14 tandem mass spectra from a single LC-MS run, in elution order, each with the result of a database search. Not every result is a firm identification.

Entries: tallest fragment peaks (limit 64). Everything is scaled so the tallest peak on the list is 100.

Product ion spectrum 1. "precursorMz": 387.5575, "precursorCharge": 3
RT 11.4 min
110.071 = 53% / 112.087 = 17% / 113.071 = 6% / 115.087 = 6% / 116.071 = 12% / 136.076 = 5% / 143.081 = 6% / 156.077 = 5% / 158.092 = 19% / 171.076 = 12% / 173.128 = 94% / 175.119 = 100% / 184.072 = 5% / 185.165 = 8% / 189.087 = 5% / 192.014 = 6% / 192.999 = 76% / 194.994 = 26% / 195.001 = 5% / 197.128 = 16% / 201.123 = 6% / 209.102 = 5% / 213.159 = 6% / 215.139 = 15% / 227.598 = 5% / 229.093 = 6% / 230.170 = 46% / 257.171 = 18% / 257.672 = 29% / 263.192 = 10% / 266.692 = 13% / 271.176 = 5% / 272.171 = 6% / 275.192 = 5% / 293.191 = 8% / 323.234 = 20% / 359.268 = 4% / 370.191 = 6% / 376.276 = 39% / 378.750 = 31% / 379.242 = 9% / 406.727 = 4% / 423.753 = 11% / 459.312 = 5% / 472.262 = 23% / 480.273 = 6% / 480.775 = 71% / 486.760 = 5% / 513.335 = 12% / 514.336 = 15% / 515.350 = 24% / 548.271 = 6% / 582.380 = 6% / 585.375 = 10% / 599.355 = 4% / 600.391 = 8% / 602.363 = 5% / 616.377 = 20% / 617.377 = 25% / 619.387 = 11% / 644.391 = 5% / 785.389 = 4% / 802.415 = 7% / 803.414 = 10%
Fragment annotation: nothing assigned
Possible peptides: unassigned

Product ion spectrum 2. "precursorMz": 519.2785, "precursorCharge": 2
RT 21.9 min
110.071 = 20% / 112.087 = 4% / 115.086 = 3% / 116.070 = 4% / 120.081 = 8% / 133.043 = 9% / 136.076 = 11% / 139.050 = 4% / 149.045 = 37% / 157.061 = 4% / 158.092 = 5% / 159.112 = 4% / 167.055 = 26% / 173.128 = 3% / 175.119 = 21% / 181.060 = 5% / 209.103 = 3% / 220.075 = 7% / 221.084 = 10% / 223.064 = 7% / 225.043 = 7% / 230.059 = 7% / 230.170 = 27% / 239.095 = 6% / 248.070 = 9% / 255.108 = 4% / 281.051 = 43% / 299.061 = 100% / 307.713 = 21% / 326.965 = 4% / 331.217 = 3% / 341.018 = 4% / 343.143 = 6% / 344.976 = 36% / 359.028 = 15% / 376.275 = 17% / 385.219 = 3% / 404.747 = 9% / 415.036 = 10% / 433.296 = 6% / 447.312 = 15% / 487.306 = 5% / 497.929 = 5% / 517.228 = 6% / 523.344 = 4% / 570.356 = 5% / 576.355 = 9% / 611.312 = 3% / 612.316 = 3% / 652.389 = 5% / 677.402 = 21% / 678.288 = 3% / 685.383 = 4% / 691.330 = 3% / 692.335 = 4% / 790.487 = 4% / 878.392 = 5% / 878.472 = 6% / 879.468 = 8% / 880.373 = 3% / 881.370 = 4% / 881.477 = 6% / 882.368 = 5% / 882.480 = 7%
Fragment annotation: nothing assigned
Possible peptides: none found

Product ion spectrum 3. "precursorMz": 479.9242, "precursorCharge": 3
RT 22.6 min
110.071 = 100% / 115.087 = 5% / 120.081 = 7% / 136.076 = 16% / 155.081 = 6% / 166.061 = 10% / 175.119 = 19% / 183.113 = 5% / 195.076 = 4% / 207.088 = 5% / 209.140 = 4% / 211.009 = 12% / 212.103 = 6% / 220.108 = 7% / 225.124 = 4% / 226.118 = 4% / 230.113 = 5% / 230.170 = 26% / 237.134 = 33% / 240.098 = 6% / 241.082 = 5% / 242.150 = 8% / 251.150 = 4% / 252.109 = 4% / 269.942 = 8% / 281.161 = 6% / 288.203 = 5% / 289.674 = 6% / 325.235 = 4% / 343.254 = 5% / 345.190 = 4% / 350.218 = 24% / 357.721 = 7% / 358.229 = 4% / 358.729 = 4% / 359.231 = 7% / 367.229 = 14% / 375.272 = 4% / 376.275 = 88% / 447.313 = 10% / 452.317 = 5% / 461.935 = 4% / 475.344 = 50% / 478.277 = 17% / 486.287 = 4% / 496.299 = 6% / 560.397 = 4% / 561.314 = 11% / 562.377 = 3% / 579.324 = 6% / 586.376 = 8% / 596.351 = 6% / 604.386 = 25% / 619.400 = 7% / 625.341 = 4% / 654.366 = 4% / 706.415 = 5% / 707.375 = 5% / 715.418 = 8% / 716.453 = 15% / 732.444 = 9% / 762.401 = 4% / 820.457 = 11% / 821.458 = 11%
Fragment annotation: nothing assigned
Possible peptides: unassigned

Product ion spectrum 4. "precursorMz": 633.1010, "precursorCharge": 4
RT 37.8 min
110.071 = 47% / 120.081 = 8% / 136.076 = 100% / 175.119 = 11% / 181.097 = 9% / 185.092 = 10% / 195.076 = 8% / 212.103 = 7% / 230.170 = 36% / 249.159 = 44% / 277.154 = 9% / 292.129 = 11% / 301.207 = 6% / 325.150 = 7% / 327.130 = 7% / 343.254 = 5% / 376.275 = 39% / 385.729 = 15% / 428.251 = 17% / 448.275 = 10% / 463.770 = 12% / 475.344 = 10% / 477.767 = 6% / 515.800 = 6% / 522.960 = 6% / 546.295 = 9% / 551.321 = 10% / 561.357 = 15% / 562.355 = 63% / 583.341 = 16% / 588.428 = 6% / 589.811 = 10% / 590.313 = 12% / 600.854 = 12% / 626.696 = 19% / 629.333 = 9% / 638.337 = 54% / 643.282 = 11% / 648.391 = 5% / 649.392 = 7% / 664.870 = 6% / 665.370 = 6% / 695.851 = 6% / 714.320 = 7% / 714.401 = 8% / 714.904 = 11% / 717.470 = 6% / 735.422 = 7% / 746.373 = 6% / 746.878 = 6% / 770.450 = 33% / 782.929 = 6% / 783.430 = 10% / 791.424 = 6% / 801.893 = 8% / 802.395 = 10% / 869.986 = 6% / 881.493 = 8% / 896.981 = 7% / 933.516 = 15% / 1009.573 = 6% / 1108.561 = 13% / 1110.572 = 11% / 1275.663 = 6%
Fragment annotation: nothing assigned
Possible peptides: no confident match

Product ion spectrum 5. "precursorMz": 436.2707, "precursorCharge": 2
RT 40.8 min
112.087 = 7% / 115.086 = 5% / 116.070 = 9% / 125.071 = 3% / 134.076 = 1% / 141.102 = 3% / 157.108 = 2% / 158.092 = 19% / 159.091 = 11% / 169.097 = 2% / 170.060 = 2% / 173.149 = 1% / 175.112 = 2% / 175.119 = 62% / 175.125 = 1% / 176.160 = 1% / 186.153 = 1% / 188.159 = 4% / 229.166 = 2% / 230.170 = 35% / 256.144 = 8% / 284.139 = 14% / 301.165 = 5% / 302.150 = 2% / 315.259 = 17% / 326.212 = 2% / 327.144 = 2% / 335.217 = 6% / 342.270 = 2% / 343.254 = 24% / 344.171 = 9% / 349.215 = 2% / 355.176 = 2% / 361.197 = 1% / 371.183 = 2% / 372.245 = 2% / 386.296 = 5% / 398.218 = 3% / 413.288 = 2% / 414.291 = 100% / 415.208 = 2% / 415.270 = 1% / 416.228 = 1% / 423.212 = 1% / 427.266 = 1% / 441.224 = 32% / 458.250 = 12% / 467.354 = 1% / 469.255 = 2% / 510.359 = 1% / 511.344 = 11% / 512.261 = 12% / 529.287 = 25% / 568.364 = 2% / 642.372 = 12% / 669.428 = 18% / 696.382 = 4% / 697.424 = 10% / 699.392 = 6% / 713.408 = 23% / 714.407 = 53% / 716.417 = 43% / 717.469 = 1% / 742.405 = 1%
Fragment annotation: nothing assigned
Possible peptides: not identified

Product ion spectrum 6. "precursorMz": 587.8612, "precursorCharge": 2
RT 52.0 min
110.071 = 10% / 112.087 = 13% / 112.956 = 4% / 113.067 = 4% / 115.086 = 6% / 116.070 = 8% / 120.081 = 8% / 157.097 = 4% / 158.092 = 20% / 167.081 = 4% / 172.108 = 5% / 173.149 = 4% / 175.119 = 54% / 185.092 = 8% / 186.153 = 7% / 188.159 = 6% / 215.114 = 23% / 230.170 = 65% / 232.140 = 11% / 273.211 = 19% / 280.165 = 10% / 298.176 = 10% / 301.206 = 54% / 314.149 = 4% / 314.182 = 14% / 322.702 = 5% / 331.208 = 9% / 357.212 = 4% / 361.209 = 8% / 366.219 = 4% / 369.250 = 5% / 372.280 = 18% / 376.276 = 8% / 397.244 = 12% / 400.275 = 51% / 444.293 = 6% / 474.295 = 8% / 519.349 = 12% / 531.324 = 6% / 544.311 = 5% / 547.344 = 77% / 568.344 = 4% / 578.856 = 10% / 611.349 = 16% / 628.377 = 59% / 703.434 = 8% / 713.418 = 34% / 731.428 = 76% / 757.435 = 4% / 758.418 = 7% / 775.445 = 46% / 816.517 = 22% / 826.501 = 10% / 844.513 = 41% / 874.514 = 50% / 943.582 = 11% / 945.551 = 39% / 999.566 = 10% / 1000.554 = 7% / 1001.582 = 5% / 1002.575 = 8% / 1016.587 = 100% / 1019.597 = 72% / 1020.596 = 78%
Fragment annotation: nothing assigned
Possible peptides: no confident match

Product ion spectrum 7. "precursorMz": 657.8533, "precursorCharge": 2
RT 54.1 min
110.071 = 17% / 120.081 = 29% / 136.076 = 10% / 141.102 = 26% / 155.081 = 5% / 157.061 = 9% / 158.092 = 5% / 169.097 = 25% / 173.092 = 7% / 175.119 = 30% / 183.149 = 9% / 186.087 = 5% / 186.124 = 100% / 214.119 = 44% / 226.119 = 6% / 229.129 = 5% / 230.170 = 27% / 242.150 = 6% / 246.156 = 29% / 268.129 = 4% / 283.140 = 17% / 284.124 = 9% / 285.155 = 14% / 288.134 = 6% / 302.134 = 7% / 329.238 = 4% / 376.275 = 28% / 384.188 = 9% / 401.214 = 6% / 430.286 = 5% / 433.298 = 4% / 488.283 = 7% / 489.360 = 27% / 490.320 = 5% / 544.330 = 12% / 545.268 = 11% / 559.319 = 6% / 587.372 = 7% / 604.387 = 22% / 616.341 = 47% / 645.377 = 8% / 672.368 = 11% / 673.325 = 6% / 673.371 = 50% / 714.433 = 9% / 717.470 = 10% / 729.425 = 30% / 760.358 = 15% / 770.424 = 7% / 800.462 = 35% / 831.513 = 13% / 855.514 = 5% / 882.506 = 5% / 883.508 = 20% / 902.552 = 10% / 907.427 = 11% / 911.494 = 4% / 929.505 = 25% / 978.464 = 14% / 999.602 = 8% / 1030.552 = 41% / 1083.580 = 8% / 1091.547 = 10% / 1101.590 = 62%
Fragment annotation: nothing assigned
Possible peptides: unassigned
Part of the spectrum fits: (+229.16)-VTNEPILAFSQGSPER, 3+, precursor 658.69. Ions: y1 175.119, y3 401.214, b2 430.286, b3 544.330, y5 545.268, y6 673.325, b4 673.371, y7 760.358, b5 770.424, b6 883.508, y8 907.427, y9 978.464, y10 1091.547

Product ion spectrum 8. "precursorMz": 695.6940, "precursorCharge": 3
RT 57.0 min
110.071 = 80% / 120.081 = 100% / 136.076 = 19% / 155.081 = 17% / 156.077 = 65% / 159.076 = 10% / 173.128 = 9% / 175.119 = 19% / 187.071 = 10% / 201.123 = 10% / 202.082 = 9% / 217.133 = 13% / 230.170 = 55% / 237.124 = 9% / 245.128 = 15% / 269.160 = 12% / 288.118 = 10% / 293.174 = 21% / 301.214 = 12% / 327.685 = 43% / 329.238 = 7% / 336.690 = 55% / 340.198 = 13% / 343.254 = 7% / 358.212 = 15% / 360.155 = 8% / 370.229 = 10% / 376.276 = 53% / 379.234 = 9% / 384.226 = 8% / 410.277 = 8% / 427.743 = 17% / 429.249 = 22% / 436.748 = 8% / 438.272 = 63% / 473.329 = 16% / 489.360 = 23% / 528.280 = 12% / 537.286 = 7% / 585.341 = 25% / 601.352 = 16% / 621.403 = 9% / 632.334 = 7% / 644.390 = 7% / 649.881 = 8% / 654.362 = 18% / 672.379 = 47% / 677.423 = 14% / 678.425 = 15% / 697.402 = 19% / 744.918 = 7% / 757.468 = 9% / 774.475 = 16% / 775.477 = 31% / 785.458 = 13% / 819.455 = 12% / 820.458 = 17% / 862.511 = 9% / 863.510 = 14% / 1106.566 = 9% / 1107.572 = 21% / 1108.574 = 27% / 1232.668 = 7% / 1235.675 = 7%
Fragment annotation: nothing assigned
Possible peptides: none found

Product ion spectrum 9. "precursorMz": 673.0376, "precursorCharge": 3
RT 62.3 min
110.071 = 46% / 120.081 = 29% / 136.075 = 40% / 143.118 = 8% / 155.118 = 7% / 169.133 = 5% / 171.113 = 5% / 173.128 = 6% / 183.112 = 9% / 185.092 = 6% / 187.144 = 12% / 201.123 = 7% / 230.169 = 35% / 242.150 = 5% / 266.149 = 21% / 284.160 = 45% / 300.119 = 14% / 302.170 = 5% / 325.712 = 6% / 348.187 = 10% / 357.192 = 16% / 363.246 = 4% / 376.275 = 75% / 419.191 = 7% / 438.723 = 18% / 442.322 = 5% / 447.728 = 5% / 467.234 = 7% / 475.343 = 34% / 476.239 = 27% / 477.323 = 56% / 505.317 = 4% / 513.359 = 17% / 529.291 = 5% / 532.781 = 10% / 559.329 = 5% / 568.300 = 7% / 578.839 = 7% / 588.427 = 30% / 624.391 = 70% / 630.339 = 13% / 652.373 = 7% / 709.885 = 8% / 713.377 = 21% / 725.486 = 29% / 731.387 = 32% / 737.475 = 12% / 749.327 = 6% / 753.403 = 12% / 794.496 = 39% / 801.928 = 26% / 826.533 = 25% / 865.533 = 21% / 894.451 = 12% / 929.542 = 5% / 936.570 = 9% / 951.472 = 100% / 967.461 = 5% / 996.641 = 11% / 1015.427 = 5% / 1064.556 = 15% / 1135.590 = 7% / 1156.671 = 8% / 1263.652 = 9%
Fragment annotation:
| m/z | ion |
|---|---|
| 120.081 | imm. F |
| 136.075 | imm. Y |
| 230.169 | whole tag |
| 242.150 | int. AAV |
| 376.275 | y1 |
| 477.323 | y2 |
| 624.391 | y3 |
| 794.496 | y5 |
| 801.928 | y13++ |
| 865.533 | y6 |
Possible peptides: {"(+229.16)-ANSTDYGLTAAVFTK(+229.16)": "65%"}

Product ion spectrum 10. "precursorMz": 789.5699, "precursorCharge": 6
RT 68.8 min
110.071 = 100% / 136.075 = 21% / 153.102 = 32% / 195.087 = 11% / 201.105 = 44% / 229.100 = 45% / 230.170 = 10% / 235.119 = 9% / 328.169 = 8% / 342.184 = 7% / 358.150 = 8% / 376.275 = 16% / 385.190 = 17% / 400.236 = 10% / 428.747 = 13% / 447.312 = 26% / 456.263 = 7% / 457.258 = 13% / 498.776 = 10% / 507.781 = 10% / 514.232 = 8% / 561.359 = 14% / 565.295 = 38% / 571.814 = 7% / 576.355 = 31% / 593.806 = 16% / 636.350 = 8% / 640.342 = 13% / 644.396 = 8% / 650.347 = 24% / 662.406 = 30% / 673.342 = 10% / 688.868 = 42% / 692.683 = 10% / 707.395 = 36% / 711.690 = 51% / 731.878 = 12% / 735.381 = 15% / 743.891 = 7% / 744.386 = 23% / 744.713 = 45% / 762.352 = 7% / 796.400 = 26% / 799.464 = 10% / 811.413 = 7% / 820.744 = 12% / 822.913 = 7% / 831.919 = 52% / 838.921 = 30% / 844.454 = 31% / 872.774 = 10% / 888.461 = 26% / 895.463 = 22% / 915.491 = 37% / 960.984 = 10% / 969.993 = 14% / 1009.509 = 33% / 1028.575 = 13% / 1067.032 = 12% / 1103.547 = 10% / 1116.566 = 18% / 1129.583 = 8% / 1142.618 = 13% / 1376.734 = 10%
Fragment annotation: nothing assigned
Possible peptides: no confident match

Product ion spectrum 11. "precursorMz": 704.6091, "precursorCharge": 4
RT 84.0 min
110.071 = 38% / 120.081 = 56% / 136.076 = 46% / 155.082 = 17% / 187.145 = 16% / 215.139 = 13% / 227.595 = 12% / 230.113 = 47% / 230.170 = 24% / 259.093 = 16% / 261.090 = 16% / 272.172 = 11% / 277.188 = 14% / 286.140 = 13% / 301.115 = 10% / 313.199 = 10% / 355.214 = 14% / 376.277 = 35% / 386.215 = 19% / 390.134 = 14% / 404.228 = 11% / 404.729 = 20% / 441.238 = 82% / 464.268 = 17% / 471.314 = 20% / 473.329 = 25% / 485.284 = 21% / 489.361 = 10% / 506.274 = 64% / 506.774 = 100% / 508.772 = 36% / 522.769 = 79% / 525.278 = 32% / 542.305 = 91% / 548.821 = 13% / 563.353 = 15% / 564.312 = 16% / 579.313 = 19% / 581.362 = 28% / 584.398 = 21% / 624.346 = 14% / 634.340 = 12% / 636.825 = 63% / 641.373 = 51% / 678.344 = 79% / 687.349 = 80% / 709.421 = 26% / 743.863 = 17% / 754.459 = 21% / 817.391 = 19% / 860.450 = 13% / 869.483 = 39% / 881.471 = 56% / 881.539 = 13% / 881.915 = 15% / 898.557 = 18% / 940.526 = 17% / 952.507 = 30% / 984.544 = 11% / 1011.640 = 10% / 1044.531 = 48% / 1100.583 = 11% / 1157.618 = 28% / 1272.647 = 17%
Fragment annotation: nothing assigned
Possible peptides: unidentified

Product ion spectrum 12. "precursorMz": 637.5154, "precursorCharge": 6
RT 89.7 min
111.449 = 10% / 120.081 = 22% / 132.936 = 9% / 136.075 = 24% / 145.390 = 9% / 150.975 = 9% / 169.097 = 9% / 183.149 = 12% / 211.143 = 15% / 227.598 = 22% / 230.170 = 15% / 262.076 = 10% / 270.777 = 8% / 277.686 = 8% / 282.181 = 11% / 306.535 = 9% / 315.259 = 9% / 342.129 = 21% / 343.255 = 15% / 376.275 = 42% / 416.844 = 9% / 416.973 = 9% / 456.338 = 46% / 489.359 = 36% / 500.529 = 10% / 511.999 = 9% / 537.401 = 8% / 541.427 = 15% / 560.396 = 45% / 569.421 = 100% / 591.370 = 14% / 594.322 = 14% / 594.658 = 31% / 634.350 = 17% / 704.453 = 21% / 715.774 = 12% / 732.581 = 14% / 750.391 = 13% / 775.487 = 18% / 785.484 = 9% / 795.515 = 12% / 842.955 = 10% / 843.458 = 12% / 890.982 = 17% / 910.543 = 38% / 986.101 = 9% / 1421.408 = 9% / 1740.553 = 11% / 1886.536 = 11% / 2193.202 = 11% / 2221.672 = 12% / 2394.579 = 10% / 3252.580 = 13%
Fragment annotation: nothing assigned
Possible peptides: not identified

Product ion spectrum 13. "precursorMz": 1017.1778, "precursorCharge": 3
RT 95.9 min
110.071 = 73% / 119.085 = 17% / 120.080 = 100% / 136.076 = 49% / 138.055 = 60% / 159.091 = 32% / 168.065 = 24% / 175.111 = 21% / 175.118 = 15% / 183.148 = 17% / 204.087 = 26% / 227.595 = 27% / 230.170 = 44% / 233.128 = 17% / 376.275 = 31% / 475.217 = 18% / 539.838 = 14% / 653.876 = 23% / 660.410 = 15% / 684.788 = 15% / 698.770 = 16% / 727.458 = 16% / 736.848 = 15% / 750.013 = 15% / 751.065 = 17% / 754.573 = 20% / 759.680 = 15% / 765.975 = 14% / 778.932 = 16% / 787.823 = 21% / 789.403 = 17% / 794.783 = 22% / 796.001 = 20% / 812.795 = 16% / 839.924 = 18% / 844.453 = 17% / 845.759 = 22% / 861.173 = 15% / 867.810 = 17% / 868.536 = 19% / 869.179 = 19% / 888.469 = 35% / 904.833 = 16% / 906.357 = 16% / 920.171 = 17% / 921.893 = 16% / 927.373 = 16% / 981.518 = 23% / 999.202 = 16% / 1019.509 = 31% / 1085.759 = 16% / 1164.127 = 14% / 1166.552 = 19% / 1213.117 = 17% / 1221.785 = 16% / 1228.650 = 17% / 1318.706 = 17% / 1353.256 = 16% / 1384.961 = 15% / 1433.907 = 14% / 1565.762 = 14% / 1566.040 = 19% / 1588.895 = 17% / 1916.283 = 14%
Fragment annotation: nothing assigned
Possible peptides: none found

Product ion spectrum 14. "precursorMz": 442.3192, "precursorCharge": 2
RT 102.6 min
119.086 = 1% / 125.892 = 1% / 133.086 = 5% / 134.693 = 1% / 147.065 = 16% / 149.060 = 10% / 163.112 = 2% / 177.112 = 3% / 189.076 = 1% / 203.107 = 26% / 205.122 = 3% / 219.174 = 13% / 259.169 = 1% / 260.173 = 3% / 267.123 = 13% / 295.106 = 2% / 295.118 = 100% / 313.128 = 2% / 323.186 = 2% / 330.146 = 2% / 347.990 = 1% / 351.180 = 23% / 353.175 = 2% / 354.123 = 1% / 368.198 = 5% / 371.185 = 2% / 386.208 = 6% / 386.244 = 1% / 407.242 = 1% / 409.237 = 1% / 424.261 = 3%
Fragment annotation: nothing assigned
Possible peptides: no confident match

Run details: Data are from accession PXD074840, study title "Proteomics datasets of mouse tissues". Sample: Mus musculus. The sample: strain: C57BL/6N; sex: male and female mixed in TMT set. The sample was digested using trypsin. Instrument used: Orbitrap Exploris 240. Fragmentation used: HCD.